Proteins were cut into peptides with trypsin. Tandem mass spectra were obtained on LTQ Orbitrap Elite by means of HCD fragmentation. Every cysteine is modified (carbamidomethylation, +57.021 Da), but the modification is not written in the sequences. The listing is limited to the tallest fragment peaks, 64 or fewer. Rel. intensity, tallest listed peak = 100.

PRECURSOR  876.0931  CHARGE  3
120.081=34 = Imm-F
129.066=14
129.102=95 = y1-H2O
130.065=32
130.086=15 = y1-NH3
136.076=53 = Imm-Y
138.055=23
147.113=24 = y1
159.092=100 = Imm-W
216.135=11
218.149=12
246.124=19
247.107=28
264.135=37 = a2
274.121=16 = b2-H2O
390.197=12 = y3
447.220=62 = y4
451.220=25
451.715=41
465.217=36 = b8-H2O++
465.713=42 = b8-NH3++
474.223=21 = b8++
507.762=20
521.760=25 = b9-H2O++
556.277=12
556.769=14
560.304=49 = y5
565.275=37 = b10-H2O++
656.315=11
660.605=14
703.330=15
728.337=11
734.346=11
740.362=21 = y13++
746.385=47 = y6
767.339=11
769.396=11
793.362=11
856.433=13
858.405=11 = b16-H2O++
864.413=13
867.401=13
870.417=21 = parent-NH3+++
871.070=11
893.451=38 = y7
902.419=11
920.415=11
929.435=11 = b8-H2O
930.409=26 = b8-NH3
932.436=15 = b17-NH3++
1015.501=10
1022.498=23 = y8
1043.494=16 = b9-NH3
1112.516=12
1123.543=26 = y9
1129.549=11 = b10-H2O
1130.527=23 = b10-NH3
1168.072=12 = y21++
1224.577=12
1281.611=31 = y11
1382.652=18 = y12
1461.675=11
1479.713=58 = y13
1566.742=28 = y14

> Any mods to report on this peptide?
Modifications to report: none.

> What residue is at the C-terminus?
The residue is lysine (K).

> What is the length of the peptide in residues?
Its length is 23 residues.

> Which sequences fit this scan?
QYKEGFGHLSPTGTTEFWLGNEK
Conf.: confident, 99%

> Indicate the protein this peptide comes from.
Fibrinogen gamma chain (FGG, P02679), residues 236 to 258.